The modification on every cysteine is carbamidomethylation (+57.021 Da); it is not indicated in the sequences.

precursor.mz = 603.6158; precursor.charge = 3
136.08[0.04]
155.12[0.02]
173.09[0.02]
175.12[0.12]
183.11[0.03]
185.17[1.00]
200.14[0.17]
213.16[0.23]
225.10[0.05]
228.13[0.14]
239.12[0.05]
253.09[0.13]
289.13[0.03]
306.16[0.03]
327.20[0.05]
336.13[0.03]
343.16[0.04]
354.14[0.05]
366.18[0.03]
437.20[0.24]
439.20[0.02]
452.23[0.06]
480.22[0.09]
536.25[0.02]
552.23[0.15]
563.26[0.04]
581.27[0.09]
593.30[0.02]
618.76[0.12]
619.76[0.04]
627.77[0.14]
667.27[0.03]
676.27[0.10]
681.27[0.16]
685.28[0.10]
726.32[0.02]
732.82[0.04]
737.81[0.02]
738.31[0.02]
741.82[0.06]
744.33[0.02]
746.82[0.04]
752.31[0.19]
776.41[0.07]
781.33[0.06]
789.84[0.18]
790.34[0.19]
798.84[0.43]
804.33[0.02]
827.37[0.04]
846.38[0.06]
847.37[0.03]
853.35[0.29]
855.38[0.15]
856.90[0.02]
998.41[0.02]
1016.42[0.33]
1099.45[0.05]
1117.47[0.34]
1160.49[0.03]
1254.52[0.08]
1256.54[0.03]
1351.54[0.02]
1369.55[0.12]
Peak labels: y1 at 175.12, y2 at 306.16, y3 at 437.20, y4 at 552.23, y5 at 681.27, y6 at 752.31, y7 at 853.35, y8 at 1016.42, y9 at 1117.47, y10 at 1254.52, y10++ at 627.77, y11 at 1369.55, y11++ at 685.28, y12++ at 741.82, y13++ at 798.84, y14++ at 855.38, b2 at 213.16, b3 at 327.20, y2-NH3 at 289.13, y8-H2O at 998.41, y9-H2O at 1099.45, y10-H2O++ at 618.76, y11-H2O at 1351.54, y11-H2O++ at 676.27, y12-H2O++ at 732.82, y13-H2O++ at 789.84, y13-NH3++ at 790.34, y14-H2O++ at 846.38, a2 at 185.17, internal TA at 173.09, internal IN-CO at 200.14, internal DH-CO at 225.10, internal IN at 228.13, internal HT at 239.12, internal DH at 253.09, internal DHT-H2O at 336.13, internal NID at 343.16, internal DHT at 354.14, internal IDH at 366.18, internal NIDH at 480.22, imm. Y at 136.08
Best candidate: VINIDHTYTAEDMMR (high)
PTMs: none | Monoisotopic mass: 1807.8233 Da | Precursor mass error: +1.3 ppm | Explained intensity: 88% | Protein: Formyltetrahydrofolate deformylase (purU, A0A6L9JV61) | Location: 236-250 | Residues the ladder does not order: none

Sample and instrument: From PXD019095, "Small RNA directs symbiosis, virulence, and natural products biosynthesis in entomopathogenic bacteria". The biological source of the sample is Photorhabdus laumondii. Cleavage enzyme: trypsin. Note that the instrument was Q Exactive.